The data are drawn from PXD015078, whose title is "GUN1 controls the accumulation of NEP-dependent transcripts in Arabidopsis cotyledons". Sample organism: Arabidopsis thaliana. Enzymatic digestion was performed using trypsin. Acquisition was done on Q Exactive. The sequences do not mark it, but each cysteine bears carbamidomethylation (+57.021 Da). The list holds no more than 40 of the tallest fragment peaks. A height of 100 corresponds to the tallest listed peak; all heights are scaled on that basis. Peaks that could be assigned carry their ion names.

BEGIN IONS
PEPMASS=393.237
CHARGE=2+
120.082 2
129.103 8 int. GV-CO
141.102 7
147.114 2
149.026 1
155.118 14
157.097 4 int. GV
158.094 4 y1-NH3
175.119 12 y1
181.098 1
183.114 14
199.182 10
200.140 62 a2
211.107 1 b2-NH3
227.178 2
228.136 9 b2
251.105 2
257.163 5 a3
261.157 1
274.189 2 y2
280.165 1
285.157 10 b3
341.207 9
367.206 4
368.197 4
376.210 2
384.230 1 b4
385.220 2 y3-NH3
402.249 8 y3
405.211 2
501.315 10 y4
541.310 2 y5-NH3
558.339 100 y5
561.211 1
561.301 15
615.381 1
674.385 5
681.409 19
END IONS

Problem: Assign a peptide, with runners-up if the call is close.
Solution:
- NIGVQVR (99%)

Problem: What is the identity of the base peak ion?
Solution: m/z 558.339 is y5: the last 5 residues (GVQVR), charge 1+.

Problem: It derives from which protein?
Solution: Thiol protease aleurain-like (At3g45310, Q8RWQ9), residues 244 to 250 (shared; other genes: 3).